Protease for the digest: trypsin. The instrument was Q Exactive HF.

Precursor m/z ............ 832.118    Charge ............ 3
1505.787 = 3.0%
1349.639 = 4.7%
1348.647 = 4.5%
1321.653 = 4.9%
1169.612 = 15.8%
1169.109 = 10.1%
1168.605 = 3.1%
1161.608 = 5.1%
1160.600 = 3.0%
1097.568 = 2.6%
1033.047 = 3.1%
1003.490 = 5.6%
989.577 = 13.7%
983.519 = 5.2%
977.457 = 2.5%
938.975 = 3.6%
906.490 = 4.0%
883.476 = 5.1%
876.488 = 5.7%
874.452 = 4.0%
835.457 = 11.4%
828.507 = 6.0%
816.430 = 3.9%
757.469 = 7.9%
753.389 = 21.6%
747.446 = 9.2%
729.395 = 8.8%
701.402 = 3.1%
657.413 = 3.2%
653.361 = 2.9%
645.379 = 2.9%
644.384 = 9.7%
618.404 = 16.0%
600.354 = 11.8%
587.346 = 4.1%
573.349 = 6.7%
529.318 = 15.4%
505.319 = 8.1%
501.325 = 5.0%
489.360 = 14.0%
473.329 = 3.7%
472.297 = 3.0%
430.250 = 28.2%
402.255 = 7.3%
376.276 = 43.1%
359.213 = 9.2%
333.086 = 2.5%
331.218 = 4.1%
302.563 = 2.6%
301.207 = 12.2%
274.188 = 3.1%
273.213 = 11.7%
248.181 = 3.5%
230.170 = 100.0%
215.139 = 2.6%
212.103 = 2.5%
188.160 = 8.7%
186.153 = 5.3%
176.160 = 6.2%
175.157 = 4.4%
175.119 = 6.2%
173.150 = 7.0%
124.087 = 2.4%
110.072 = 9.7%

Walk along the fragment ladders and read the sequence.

Neutral mass 2493.332 Da (precursor m/z 832.118, 3+).

With water plus a proton (19.018) as the starting point, the y ladder from the C-terminus reads:
y1 376.276: +357.258 = K(+229.16)
y2 489.360: +113.084 = L/I
y3 618.404: +129.044 = E
y4 747.446: +129.042 = E
y5 876.488: +129.042 = E
y6 989.577: +113.089 = L/I
y 1321.653: +332.076 = a stretch of undetermined residues
From the final y ion to the full peptide (MH+): 1172.69 = a stretch of undetermined residues

Reading from the N-terminal end, the b series starts at a proton (1.007):
b1 301.207: +300.200 = A with the terminal +229.16
b2 430.250: +129.043 = E
b3 529.318: +99.068 = V
b4 600.354: +71.036 = A
b5 729.395: +129.041 = E
b6 816.430: +87.035 = S

Across the two ladders, b 816.430 to the complement of y 1321.653: 357.26 = K(+229.16)

These steps get as far as [TMT6plex]-AEVAESK[TMT6plex][gap 332.076]LEEELK[TMT6plex], leaving the gaps open. Any L could be I.

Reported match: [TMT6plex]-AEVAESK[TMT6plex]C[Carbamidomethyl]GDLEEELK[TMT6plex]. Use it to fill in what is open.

332.076 = C[Carbamidomethyl]GD (calculated 332.079)
Whole peptide: calculated 2493.324 Da, measured 2493.332.

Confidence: 99%
Peak labels:
230.170 → whole tag
273.213 → a1
301.207 → b1
333.086 → C[Carbamidomethyl]GD internal
376.276 → y1
402.255 → a2
430.250 → b2
489.360 → y2
501.325 → a3
529.318 → b3
587.346 → b7(2+)
600.354 → b4
618.404 → y3
645.379 → AESK[TMT6plex] internal
701.402 → a5
729.395 → b5
747.446 → y4
753.389 → b10(2+)
816.430 → b6
874.452 → b12(2+)
876.488 → y5
883.476 → y11(2+)
938.975 → b13(2+)
983.519 → y13(2+)
989.577 → y6
1003.490 → b14(2+)
1033.047 → y14(2+)
1097.568 → y15(2+)
1321.653 → y9